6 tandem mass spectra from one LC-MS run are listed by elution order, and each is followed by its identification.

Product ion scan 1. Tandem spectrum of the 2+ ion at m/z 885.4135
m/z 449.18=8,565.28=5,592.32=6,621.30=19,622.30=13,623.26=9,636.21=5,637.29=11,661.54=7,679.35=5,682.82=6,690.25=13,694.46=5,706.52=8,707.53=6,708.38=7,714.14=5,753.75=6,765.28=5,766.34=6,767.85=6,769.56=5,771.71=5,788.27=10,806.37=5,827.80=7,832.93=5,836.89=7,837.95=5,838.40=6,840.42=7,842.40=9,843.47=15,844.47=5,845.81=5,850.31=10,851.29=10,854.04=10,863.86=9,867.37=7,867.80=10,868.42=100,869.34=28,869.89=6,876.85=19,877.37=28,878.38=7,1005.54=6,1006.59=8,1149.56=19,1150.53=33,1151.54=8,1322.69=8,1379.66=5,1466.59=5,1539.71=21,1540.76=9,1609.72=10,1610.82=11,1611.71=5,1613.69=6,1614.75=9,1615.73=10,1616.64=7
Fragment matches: 621.30: b3 | 636.21: y6 | 690.25: b4-H2O | 708.38: b4 | 765.28: b5 | 850.31: a6 | 877.37: precursor-NH3 2+ | 1005.54: y9 | 1006.59: b7 | 1149.56: y11
Putative peptide: [TMTpro]-SNDSGIQQSSDDGR [0.90]
Mods: a TMTpro tag on the N-terminus
Theoretical neutral mass: 1768.8148 Da

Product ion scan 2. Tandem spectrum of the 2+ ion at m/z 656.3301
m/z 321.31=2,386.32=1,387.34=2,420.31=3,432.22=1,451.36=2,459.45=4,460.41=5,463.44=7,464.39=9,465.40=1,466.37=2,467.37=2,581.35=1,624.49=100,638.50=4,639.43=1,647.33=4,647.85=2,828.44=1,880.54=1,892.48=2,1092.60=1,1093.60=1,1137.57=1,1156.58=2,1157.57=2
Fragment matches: 420.31: b1 | 432.22: y3 | 647.33: precursor-H2O 2+ | 880.54: b5 | 892.48: y7 | 1137.57: b7
Putative peptide: [TMTpro]-DIAM[Oxidation]EQER [0.90]
Mods: a TMTpro tag on the N-terminus and oxidation on M4
Theoretical neutral mass: 1310.6461 Da

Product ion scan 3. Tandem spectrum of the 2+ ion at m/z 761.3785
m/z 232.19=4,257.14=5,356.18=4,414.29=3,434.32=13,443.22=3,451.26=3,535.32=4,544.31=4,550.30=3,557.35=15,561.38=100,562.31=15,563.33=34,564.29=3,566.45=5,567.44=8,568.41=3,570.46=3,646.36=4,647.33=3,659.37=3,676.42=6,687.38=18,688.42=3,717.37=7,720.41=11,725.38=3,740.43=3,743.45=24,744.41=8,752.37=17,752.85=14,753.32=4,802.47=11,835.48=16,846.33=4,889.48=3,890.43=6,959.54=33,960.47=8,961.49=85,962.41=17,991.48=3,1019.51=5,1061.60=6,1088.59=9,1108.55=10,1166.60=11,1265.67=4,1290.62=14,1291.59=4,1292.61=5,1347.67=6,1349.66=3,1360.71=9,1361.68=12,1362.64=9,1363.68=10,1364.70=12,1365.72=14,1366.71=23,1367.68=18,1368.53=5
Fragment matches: 414.29: y4 | 434.32: b1 | 535.32: a2 | 544.31: y5-NH3 | 561.38: y5 | 562.31: y5 M+1 | 563.33: b2 | 564.29: b2 M+1 | 659.37: y6-NH3 | 676.42: y6 | 717.37: b4 | 752.37: precursor-H2O 2+ | 846.33: b5 | 959.54: y9 | 960.47: y9 M+1 | 961.49: b6 | 962.41: b6 M+1 | 1088.59: y10 | 1108.55: b7 | 1347.67: b10
Putative peptide: [TMTpro]-EEPGEDFPAAR [0.99]
Mods: a TMTpro tag on the N-terminus
Theoretical neutral mass: 1520.7432 Da

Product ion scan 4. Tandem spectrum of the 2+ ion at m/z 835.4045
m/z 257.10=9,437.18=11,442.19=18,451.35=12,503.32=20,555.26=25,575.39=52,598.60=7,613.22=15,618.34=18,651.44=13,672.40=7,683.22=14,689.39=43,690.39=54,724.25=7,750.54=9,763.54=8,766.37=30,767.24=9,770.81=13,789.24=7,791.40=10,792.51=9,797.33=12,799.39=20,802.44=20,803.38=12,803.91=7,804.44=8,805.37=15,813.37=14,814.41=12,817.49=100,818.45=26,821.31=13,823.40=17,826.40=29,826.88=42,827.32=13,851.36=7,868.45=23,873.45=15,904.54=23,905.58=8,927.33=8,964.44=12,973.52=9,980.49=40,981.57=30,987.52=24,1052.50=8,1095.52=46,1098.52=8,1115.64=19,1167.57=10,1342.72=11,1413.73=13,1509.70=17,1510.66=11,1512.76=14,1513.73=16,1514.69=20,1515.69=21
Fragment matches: 257.10: y2-NH3 | 575.39: y5 | 651.44: b3 | 672.40: y6-H2O | 690.39: y6 | 766.37: b4 | 767.24: b4 M+1 | 805.37: y7 | 826.88: precursor-H2O 2+ | 904.54: y8 | 905.58: y8 M+1 | 980.49: b6 | 981.57: b6 M+1 | 1095.52: b7
Putative peptide: [TMTpro]-GC[Carbamidomethyl]EDVDDTLSVR [0.90]
Mods: a TMTpro tag on the N-terminus and carbamidomethylation on C2
Theoretical neutral mass: 1668.7950 Da

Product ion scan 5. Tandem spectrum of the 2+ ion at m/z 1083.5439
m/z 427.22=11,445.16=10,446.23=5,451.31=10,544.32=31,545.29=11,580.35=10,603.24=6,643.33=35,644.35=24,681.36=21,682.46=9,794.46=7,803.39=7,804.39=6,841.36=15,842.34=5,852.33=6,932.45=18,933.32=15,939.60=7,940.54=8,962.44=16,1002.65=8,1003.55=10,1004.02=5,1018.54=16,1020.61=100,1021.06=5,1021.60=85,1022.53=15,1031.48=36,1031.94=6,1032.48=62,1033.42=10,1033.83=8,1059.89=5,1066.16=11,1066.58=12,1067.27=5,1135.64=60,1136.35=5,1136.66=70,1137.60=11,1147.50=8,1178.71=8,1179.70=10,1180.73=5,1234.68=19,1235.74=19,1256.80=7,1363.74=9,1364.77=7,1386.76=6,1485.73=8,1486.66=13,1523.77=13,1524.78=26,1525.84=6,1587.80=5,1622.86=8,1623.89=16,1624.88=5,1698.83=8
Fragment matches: 427.22: b4-H2O | 445.16: b4 | 451.31: y1 | 544.32: b5 | 545.29: b5 M+1 | 580.35: y2 | 643.33: b6 | 681.36: y3 | 682.46: y3 M+1 | 794.46: y4 | 803.39: b7 | 932.45: b8 | 1002.65: y6-H2O | 1003.55: y6-NH3 | 1020.61: y6 | 1031.48: b9 | 1135.64: y7 | 1234.68: y8 | 1363.74: y9 | 1364.77: y9 M+1 | 1485.73: b13 | 1523.77: y10 | 1622.86: y11
Putative peptide: [Acetyl]-SDSLVVC[Carbamidomethyl]EVDPELTEK[TMTpro] [0.99]
Mods: acetylation on the N-terminus, carbamidomethylation on C7 and a TMTpro tag on K16
Theoretical neutral mass: 2165.0734 Da

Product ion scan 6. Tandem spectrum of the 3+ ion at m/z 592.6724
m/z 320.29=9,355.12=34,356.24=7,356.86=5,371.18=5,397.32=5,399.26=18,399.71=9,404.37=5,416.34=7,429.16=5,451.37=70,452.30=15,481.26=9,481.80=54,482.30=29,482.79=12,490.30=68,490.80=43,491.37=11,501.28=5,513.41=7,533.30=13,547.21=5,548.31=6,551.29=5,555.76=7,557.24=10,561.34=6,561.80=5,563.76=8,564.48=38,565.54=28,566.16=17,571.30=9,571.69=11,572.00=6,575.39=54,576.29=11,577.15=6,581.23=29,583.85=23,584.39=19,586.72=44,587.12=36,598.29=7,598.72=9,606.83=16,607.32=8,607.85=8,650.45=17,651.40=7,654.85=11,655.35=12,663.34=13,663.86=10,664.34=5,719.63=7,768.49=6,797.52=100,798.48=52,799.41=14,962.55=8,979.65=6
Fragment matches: 404.37: b1 | 451.37: y1 | 452.30: y1 M+1 | 490.30: y6 2+ | 533.30: b7 2+ or b2-H2O | 551.29: b2 | 563.76: y7 2+ | 564.48: y2 | 586.72: precursor-H2O 3+ | 606.83: b8 2+ | 650.45: b3 | 651.40: b3 M+1 | 663.34: b9 2+ | 768.49: y4 | 797.52: b4 | 798.48: b4 M+1 | 979.65: y6
Putative peptide: [TMTpro]-VFVM[Oxidation]PNGM[Oxidation]LK[TMTpro] [0.99]
Mods: a TMTpro tag on the N-terminus, oxidation on M4, oxidation on M8 and a TMTpro tag on K10
Theoretical neutral mass: 1774.9971 Da

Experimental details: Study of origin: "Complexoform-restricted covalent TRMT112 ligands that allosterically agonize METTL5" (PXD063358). Sample from Homo sapiens. Sample conditions: strain: Ramos; material: cells; extract: streptavidin enrichment of probe-labelled proteins (protein-directed ABPP); method: TMT multiplex, MS3, Orbitrap; multiplexed conditions: DMSO or competitors FWG-1A, FWG-1B, FWG-2A, FWG-2B (50 µM, 3 h) followed by alkyne probes FWG-3A, FWG-3B, FWG-4A, FWG-4B (10 µM, 1 h); fraction: 02. Proteins were digested with trypsin. Which fragmentation method? CID. Low-resolution MS/MS; allow 0.5 m/z on fragment masses.